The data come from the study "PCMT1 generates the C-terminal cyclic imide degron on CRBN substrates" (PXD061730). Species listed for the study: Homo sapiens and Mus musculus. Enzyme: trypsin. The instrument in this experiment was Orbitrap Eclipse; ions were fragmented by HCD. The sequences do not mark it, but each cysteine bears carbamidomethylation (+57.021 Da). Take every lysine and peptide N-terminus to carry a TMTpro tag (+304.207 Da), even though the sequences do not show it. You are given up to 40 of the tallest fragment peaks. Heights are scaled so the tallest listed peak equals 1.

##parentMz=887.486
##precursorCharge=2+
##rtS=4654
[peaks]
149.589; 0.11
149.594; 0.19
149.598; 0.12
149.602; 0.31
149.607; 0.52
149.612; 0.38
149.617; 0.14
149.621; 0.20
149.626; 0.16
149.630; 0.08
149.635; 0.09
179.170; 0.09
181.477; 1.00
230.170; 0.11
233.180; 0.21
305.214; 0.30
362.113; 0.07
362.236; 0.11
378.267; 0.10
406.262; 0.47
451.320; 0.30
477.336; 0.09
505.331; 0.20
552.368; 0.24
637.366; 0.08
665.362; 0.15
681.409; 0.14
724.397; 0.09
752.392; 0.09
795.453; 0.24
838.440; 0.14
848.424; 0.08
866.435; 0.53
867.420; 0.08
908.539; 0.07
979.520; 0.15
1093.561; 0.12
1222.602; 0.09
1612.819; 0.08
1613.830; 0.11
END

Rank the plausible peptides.
TVCSNINETK (prob. 0.99)

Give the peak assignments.
305.214: whole tag
362.113: internal-CSN
378.267: a1
406.262: b1
451.320: y1
477.336: a2
505.331: b2
552.368: y2
637.366: a3
665.362: b3
681.409: y3
724.397: a4
752.392: b4
795.453: y4
838.440: a5
848.424: b5-H2O
866.435: b5
908.539: y5
979.520: b6
1093.561: b7
1222.602: b8